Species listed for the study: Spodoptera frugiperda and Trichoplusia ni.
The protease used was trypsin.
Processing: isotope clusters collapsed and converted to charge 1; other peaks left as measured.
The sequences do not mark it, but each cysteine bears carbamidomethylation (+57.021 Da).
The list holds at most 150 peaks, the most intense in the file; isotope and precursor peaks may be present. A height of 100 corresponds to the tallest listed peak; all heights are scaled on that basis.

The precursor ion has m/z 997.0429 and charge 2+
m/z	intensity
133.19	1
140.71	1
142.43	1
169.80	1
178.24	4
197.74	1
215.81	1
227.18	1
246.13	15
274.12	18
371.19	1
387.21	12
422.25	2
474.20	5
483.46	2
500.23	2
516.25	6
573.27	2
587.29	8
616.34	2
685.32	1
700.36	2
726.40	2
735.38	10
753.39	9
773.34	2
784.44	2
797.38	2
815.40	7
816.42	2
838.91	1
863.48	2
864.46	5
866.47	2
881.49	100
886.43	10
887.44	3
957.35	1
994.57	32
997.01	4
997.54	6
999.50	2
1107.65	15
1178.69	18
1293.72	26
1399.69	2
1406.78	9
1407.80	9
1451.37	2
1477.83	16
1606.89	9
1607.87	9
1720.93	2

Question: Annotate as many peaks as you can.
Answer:
y5 616.34
y7 784.44
y8 881.49
y9 994.57
y10 1107.65
y11 1178.69
y12 1293.72
y13 1406.78
y14 1477.83
y15 1606.89
b2 274.12
b3 387.21
b4 516.25
b5 587.29
b6 700.36
b7 815.40
b8 886.43
b9 999.50
b16++ 866.47
y8-H2O 863.48
y8-NH3 864.46
b7-H2O 797.38
a2 246.13
LI internal 227.18
ALDA internal 371.19
PPAR internal 422.25

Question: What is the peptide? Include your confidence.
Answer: CLIEALDAILPPARPTDK
Confidence: 99%

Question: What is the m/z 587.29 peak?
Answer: m/z 587.29 is identified as b5, representing the first 5 residues (CLIEA), charge 1+.

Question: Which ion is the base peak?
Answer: The peak at m/z 881.49 belongs to y8, i.e. the last 8 residues (PPARPTDK), charge 1+.

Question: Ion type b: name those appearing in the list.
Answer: b2, b3, b4, b5, b6, b7, b8, b9 and b16.

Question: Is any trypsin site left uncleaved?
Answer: No, none.